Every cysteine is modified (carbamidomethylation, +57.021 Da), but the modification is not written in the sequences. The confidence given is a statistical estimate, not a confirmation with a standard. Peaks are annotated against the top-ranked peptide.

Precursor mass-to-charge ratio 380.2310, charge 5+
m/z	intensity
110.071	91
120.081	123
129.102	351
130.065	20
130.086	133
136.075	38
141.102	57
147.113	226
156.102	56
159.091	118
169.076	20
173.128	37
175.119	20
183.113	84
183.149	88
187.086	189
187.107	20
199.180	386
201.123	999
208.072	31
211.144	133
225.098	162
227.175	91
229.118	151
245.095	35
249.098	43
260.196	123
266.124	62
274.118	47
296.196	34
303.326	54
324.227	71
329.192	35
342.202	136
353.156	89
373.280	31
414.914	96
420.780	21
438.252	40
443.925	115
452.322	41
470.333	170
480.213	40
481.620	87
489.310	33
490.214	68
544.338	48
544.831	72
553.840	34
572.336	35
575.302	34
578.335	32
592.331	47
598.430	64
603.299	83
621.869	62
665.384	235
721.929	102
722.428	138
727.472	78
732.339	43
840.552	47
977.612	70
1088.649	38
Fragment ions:
* 201.123 = internal IS
* 199.180 = a2
* 129.102 = y1-H2O
* 665.384 = y11++
* 147.113 = y1
* 470.333 = y4
* 225.098 = internal SH
* 229.118 = internal ID
* 722.428 = y12++ M+1
* 342.202 = b3
* 211.144 = internal PL
* 130.086 = y1-NH3
* 260.196 = y2
* 443.925 = y11+++
* 721.929 = y12++
* 414.914 = y10+++
* 110.071 = imm(H)
* 227.175 = b2
* 353.156 = internal SHQ
* 183.149 = internal PL-CO
* 481.620 = y12+++
* 183.113 = internal IS-H2O
* 727.472 = y6
* 544.831 = y9-NH3++
* 324.227 = internal PLL
* 977.612 = y8
* 490.214 = internal SHQH
* 598.430 = y5
* 621.869 = y10++
* 266.124 = internal HQ
* 544.338 = y9-H2O++
* 840.552 = y7
* 452.322 = y4-H2O
* 1088.649 = y9-NH3
* 173.128 = internal IS-CO
* 489.310 = y8++
* 373.280 = y3
* 420.780 = y7++
Sequences that fit:
1) LIDIISHQHIEKPLLK (almost certain)
Chemical formula: C88H149N23O23
Intensity explained: 79%
Backbone bonds with an ion: 13 of 15
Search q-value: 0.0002

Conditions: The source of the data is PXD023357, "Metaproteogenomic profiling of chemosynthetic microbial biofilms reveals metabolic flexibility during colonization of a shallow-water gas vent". Sample conditions: organism: microbial mat metagenome (Epsilon- and Gammaproteobacteria); material: filamentous microbial biofilm; setting: shallow-water marine gas vent, about 3 m depth; extract: total protein, Laemmli buffer and urea, in-gel trypsin digest; method: label-free nanoLC-MS/MS, C18, Q Exactive HF, data-dependent acquisition. Proteins were digested with trypsin.